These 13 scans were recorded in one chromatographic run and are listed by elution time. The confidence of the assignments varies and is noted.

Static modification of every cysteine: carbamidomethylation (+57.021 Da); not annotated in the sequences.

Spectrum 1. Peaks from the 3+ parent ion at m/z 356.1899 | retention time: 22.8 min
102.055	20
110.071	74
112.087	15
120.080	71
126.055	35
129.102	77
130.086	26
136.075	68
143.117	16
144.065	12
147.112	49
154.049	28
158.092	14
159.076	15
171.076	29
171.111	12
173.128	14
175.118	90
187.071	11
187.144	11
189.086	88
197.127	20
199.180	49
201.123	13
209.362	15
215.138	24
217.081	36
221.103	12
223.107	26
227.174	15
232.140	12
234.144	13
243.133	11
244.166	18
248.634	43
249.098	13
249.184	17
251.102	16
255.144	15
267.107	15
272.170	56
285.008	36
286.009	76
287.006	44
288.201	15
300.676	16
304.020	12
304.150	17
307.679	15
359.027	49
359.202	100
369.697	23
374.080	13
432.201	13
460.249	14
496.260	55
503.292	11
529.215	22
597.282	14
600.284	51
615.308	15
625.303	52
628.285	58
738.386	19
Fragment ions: y1 +R = 175.12, y3 +PS = 359.20, y4 +H = 496.26, y4(2+) = 248.63, y5 +E = 625.30, y6 +L = 738.39, y6(2+) = 369.70, y1-17 = 158.09, y5-18(2+) = 304.15, immonium E = 102.06, immonium H = 110.07, immonium R-17 = 112.09
Best hit: SQLLEHPSR
Est. probability: 85%
Next best: none close
PTMs: none; Bonds covered: 5 of 8; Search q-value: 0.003; Peptide ends: one end was not made by the enzyme

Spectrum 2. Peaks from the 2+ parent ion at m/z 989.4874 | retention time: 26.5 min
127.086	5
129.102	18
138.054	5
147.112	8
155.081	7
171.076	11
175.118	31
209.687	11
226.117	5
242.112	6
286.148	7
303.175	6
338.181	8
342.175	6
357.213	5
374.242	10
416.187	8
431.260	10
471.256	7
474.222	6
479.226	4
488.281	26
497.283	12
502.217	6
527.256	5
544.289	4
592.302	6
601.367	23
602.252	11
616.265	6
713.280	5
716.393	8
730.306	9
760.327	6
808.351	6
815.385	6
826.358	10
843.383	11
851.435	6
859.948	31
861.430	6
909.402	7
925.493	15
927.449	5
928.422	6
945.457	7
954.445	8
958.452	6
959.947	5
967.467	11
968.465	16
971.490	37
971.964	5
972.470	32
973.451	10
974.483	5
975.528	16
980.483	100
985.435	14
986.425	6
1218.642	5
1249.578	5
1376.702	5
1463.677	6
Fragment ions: y1 +R = 175.12, y3 +GA = 303.18, y11(2+) = 497.28, y14 +PAG = 1218.64, y16 +TG = 1376.70, y19(2+) +RGE = 859.95, b4 = 416.19, b6 +GE = 602.25, b8 +TG = 760.33, b10 +PA = 928.42, b11 +G = 985.44, b17 = 1463.68, y3-17 = 286.15, y19-17(2+) = 851.44, precursor-18(2+) = 980.48, int(GPA) = 226.12
Best hit: SGDRGETGPAGPAGPVGP[Oxidation]VGAR
Est. probability: 30%
Next best: none close

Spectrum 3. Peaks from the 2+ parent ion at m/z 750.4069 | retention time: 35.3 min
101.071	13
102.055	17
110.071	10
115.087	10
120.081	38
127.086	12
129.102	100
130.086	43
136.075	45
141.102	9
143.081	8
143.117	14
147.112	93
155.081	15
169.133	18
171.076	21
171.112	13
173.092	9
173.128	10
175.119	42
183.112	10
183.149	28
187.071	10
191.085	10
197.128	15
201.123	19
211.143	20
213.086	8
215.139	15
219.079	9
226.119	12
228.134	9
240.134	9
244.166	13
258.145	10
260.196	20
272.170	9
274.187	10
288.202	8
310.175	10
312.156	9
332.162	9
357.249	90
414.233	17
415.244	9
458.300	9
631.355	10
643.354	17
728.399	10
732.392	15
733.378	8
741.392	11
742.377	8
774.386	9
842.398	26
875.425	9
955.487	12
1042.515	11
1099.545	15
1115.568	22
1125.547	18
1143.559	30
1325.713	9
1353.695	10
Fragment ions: y1 +K = 147.11, y2 +L = 260.20, y3 +P = 357.25, y4 +T = 458.30, y11(2+) = 643.35, b7 = 842.40, b8 +L = 955.49, b9 +S = 1042.52, b10 +T = 1143.56, b12 +PL = 1353.70, y1-18 = 129.10, y1-17 = 130.09, b10-18 = 1125.55, a10 = 1115.57, precursor-18(2+) = 741.39, immonium E = 102.06
Best hit: VN[Deamidated]RN[Deamidated]NLELSTPLK
Est. probability: 60%
Next best: VN[Deamidated]RNN[Deamidated]LELSTPLK (prob. 30%)
Too few site-determining ions to place the modification firmly.

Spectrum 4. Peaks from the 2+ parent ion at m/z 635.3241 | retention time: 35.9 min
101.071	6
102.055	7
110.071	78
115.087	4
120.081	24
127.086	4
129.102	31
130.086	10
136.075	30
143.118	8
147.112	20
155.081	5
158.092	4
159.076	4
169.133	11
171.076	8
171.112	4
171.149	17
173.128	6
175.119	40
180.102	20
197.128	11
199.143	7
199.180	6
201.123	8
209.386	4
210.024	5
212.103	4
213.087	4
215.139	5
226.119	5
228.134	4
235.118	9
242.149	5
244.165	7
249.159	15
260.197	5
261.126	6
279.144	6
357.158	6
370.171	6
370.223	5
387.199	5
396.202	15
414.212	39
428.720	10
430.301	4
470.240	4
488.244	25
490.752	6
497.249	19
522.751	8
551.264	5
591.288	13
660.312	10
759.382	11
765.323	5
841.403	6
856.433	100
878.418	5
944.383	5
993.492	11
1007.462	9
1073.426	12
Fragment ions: y1 +R = 175.12, y3 +PD = 387.20, y5 +CL = 660.31, y6 +V = 759.38, y7 +P = 856.43, y7(2+) = 428.72, y8 +H = 993.49, y8(2+) = 497.25, b3 +YIH = 414.21, b8(2+) = 490.75, y1-17 = 158.09, y3-17 = 370.17, y8-18(2+) = 488.24, b3-18 = 396.20, a2 = 249.16, int(PV-28) = 169.13, int(PV) = 197.13, int(PD) = 213.09, int(HP) = 235.12, int(PVC) = 357.16, int(PVCL) = 470.24, immonium H = 110.07, immonium Y = 136.08
Best hit: YIHPVCLPDR
Est. probability: 99%
Next best: none close
PTMs: only the fixed ones; Bonds covered: 7 of 9; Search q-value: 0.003; Peptide ends: one end was not made by the enzyme

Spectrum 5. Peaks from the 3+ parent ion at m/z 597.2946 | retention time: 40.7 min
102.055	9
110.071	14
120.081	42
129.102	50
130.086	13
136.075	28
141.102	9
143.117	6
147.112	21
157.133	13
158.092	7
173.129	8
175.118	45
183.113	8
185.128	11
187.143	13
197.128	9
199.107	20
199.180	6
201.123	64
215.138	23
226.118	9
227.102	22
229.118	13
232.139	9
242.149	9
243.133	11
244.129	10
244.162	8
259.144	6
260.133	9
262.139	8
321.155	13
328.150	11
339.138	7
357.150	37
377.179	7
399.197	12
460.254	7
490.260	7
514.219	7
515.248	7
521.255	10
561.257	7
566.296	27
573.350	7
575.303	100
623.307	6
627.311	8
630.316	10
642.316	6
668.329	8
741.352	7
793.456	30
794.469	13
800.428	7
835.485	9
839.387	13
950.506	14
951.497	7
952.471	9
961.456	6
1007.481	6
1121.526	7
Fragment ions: y1 +K = 147.11, y2 +N[Deamidated] = 262.14, y3 +H = 399.20, y4 +D = 514.22, y5 +L = 627.31, y9 = 1121.53, y11(2+) +TL = 668.33, y13(3+) +PE = 521.26, b2 +DL = 229.12, y1-18 = 129.10, y1-17 = 130.09, y2-18 = 244.13, b11-17(2+) = 630.32, a2 = 201.12, immonium E = 102.06, immonium H = 110.07
Best hit: DLPETLN[Deamidated]ELHLDHN[Deamidated]K
Est. probability: 70%
Next best: none close

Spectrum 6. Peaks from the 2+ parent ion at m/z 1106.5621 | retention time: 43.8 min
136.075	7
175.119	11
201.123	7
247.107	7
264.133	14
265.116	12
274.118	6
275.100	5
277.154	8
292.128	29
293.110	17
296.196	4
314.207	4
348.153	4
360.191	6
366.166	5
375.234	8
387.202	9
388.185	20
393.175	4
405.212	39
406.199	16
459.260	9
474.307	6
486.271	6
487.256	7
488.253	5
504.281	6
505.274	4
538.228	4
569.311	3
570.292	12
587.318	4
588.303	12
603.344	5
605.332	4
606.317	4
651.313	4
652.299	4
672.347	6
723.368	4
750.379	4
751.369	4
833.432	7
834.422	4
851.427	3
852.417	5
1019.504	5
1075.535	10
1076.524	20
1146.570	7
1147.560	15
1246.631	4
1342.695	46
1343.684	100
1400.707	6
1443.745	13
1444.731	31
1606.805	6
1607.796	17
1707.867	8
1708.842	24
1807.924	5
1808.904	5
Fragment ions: y1 +R = 175.12, y3 +TV = 375.23, y4 +V = 474.31, y5 +E = 603.34, y7 +TQ[Deamidated] = 833.43, y9 +GE = 1019.50, y10 +G = 1076.52, y11 +A = 1147.56, y12 +V = 1246.63, y13 +P = 1343.68, y13(2+) = 672.35, y14 +T = 1444.73, y15 +Y = 1607.80, y16 +T = 1708.84, y17 +V = 1807.92, b2 +QY = 292.13, b3 +L = 405.21, b4 +V = 504.28, b5 +T = 605.33, b2-18 = 274.12, b2-17 = 275.10, b3-18 = 387.20, b3-17 = 388.19, b4-18 = 486.27, b4-17 = 487.26, b5-18 = 587.32, b5-17 = 588.30, b6-18 = 750.38, b6-17 = 751.37, b7-18 = 851.43, b7-17 = 852.42, a2 = 264.13, int(VT) = 201.12, int(YL) = 277.15, int(LVT-18) = 296.20, int(LVT) = 314.21, int(TYT-18) = 348.15, int(TYT) = 366.17, immonium Y = 136.08
Best hit: QYLVTYTPVAGGETQ[Deamidated]EVTVR
Est. probability: 98%
Next best: none close
PTMs: deamidation on Q15; Bonds covered: 15 of 19; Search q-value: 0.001

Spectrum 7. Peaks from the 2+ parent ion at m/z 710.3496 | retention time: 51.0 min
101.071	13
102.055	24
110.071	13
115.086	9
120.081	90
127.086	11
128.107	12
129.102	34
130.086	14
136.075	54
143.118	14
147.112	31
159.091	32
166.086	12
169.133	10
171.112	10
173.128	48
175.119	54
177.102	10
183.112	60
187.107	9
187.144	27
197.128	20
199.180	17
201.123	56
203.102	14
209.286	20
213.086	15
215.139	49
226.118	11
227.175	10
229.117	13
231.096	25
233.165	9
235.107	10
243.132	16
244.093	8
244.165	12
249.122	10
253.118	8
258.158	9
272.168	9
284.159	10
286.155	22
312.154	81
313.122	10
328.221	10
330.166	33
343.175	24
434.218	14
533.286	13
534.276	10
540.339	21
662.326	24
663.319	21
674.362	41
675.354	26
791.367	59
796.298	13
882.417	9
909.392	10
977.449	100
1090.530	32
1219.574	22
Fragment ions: y1 +R = 175.12, y3 +MQ = 434.22, y4 +V = 533.29, y5 +E = 662.33, y6 +Q[Deamidated] = 791.37, y7 +W = 977.45, y8 +I = 1090.53, y9 +E = 1219.57, b2 +VT = 201.12, b3 +E = 330.17, b2-18 = 183.11, b3-18 = 312.15, a2 = 173.13, int(TE-28) = 203.10, int(TE-18) = 213.09, int(EI-28) = 215.14, int(EV) = 229.12, int(TE) = 231.10, int(EI) = 243.13, immonium Q = 101.07, immonium E = 102.06, immonium W = 159.09
Best hit: VTEIWQ[Deamidated]EVMQR
Est. probability: 99%
Next best: none close
PTMs: deamidation on Q6; Bonds covered: 8 of 10; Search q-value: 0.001

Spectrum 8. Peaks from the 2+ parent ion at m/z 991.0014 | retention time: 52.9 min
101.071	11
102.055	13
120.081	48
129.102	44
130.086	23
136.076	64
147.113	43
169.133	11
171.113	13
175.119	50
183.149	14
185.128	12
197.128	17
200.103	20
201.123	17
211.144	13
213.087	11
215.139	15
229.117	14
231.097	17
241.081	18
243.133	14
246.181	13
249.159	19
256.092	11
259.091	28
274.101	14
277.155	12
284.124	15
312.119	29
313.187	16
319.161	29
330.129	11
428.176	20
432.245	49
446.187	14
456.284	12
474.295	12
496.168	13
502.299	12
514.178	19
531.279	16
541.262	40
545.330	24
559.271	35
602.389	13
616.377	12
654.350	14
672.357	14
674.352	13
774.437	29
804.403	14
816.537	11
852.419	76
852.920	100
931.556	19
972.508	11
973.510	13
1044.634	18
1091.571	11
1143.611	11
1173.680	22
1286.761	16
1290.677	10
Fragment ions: y1 +K = 147.11, y2 +V = 246.18, y4 +N[Deamidated]L = 474.30, y5 +K = 602.39, y8 +DTI = 931.56, y9 +L = 1044.63, y10 +E = 1173.68, y11 +L = 1286.76, b2 +EE = 259.09, b3 +A = 330.13, y1-18 = 129.10, y1-17 = 130.09, y4-18 = 456.28, b2-18 = 241.08, b3-18 = 312.12, b5-18 = 514.18, a1 = 102.06, a2 = 231.10, immonium Y = 136.08
Best hit: EEASDYLELDTIKN[Deamidated]LVK
Est. probability: 95%
Next best: none close
PTMs: deamidation on N14; Bonds covered: 10 of 16; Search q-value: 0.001

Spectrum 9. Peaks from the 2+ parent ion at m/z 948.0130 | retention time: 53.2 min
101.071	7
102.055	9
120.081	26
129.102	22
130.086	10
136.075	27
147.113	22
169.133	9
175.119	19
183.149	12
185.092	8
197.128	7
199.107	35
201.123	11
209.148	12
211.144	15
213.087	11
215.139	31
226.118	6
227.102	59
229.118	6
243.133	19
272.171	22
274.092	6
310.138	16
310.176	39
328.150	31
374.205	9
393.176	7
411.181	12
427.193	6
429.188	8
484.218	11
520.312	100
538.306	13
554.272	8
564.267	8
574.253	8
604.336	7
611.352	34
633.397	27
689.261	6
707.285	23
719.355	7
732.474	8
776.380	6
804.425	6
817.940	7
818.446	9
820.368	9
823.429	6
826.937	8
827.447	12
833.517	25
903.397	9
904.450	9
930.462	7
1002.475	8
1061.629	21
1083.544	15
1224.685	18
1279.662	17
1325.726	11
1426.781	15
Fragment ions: y1 +K = 147.11, y2 +Y = 310.18, y4 +PI = 520.31, y5 +L = 633.40, y7 +TV = 833.52, y9 +DI = 1061.63, y10 +Y = 1224.69, y11 +T = 1325.73, y12 +T = 1426.78, b2 +LQ[Deamidated] = 243.13, y1-18 = 129.10, y1-17 = 130.09, y10-17(2+) = 604.34, y14-17(2+) = 817.94, a2 = 215.14, int(PIY) = 374.21, immonium Q = 101.07, immonium Y = 136.08, y14-17(2+)+i = 818.45
Best hit: LQ[Deamidated]PQTTYDITVLPIYK isolated at M+1
Est. probability: 70%
Next best: LQ[Deamidated]PQ[Deamidated]TTYDITVLPIYK (prob. 15%)
Either deamidation, or the instrument picked a heavier isotope.

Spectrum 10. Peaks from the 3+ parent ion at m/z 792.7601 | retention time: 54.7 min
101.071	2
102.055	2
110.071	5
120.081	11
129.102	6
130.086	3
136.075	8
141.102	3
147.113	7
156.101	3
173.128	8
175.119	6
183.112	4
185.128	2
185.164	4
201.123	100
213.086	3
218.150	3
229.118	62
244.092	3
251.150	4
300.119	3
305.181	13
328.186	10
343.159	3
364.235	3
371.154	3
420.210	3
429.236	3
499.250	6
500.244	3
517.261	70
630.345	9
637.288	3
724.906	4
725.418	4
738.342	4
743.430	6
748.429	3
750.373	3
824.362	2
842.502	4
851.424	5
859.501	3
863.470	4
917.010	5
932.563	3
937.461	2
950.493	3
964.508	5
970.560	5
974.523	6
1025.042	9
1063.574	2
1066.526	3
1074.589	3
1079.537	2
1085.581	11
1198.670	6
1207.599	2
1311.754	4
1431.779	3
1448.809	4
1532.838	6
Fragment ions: y1 +K = 147.11, y2 +A = 218.15, y3 +S = 305.18, y4 +D = 420.21, y5 +P = 517.26, y6 +I = 630.35, y7 +L = 743.43, y8 +V = 842.50, y9 +Q = 970.56, y10 +D = 1085.58, y11 +I = 1198.67, y12 +L = 1311.75, y13 +H = 1448.81, y13(2+) = 724.91, y16(2+) +GVI = 859.50, y17(2+) +N[Deamidated] = 917.01, y18(2+) +N[Deamidated] = 974.52, y19(2+) +T = 1025.04, y20(2+) +V = 1074.59, b2 +DI = 229.12, b3 +V = 328.19, b4 +T = 429.24, y1-18 = 129.10, y1-17 = 130.09, y5-18 = 499.25, y7-18 = 725.42, y13-17 = 1431.78, a2 = 201.12, int(PD) = 213.09, int(DQ) = 244.09, int(IH) = 251.15, int(PDS) = 300.12, int(DQV) = 343.16, int(IHL) = 364.24, int(PDSA) = 371.15, immonium Q = 101.07, immonium H = 110.07
Best hit: DIVTN[Deamidated]N[Deamidated]GVIHLIDQVLIPDSAK
Est. probability: 99%
Next best: none close
PTMs: deamidation on N5 and deamidation on N6; Bonds covered: 18 of 21; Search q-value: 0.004

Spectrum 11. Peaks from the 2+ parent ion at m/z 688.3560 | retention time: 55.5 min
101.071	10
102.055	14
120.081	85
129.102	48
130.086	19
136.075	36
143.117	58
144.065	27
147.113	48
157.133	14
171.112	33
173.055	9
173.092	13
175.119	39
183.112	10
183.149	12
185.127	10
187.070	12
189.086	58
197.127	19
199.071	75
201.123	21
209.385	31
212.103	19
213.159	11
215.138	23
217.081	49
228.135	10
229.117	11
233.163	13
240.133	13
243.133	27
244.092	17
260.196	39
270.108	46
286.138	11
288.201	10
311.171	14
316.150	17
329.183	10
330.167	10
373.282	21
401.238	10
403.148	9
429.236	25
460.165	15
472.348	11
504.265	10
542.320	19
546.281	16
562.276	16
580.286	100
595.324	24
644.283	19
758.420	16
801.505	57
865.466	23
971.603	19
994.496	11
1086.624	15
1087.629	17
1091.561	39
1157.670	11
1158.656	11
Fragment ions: y1 +K = 147.11, y2 +I = 260.20, y4 +N[Deamidated]E = 504.27, y7 +TFL = 865.47, y9 +PE = 1091.56, y9(2+) = 546.28, b2 +GI = 171.11, y1-18 = 129.10, y1-17 = 130.09, a2 = 143.12, immonium E = 102.06, immonium F = 120.08
Best hit: GINPETFLN[Deamidated]EIK
Est. probability: 95%
Next best: none close
PTMs: deamidation on N9; Bonds covered: 6 of 11; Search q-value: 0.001

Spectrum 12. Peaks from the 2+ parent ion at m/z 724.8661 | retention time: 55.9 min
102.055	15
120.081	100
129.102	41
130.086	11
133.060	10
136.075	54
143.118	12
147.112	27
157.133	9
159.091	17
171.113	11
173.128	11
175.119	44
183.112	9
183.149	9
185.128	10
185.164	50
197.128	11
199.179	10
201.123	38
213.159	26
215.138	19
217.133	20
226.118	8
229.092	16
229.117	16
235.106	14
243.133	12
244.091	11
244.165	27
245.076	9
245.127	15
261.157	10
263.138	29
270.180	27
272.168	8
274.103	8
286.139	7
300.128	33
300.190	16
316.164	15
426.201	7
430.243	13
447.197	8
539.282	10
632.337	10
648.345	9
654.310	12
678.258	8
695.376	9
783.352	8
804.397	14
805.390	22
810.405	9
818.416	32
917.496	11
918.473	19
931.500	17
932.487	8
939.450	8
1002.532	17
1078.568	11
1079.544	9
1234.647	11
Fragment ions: y1 +R = 175.12, y5 = 632.34, y6 +W = 818.42, y7 +I = 931.50, y8 +A = 1002.53, int(PFA) = 316.16, immonium F = 120.08, immonium W = 159.09
Best hit: SDPFAIWQITDR
Est. probability: 80%
Next best: none close

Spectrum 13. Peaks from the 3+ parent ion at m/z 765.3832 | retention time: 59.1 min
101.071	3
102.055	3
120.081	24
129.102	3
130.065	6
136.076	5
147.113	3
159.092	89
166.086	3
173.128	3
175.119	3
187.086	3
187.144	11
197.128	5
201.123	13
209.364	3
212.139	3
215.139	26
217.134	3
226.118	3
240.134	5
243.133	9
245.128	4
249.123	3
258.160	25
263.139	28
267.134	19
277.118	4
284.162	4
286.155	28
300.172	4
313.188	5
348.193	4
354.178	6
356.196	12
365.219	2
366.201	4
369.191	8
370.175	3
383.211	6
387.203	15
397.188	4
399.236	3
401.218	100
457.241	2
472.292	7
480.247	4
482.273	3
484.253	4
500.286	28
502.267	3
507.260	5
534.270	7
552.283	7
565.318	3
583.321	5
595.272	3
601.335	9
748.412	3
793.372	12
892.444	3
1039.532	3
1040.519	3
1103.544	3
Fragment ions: y1 +K = 147.11, y3 +AF = 365.22, y4 +D = 480.25, y5 +N[Deamidated] = 595.27, y7 +PT = 793.37, y7(2+) = 397.19, y8 +V = 892.44, b2 +EL = 243.13, b9 = 1040.52, y1-18 = 129.10, y3-17 = 348.19, a1 = 102.06, a2 = 215.14, int(WTL) = 401.22, immonium Q = 101.07, immonium F = 120.08, immonium W = 159.09
Best hit: ELLTQPGDWTLFVPTN[Deamidated]DAFK isolated at M+1
Est. probability: 45%
Next best: none close

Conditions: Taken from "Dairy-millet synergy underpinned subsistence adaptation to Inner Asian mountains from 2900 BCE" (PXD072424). Organism of origin: Homo sapiens. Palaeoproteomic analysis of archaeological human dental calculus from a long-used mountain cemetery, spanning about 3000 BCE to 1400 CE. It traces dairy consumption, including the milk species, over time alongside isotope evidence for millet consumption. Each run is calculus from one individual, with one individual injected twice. The proteins underwent trypsin digestion. Mass spectrometer: Q Exactive HF.